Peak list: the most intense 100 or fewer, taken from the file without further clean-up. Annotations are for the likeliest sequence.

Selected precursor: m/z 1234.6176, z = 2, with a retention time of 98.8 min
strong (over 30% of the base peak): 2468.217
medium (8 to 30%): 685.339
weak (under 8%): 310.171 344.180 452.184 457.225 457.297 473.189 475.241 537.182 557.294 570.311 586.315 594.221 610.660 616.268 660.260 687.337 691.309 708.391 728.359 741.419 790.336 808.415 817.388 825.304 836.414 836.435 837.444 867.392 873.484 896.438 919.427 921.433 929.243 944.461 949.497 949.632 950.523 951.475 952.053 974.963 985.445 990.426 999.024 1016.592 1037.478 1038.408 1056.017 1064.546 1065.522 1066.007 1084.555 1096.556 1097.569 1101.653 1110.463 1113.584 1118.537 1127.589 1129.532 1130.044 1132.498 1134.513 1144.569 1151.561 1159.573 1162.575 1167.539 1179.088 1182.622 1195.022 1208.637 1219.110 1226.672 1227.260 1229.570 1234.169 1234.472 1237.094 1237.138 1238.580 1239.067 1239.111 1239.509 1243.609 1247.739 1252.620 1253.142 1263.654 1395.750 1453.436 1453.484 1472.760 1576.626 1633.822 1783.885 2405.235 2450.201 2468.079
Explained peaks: 2468.217 (prec); 685.339 (b6); 1783.885 (y14); 836.414 (y6); 896.438 (b8); 570.311 (b5); 457.225 (b4); 1208.637 (y9-NH3); 586.315 (y4); 310.171 (y2); 949.497 (y7); 1243.609 (b11); 1096.556 (b10)
Sequence: LVEDLDPNTVM[Oxidation]YLISYIYYK
Match confidence: highly likely, 90%
Modified residues: oxidation on M11
Formula: C116H174N22O35S
Calculated mass: 2467.2233 Da
Error: -1.1 ppm
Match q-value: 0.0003
Measured neutral mass: 2467.221 Da

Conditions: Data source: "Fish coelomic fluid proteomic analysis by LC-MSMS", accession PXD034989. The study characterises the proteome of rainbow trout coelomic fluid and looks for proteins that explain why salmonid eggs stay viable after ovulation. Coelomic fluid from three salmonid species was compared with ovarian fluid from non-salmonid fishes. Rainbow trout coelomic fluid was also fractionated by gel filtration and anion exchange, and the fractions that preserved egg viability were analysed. Cleaved with trypsin. These spectra were measured on timsTOF Pro.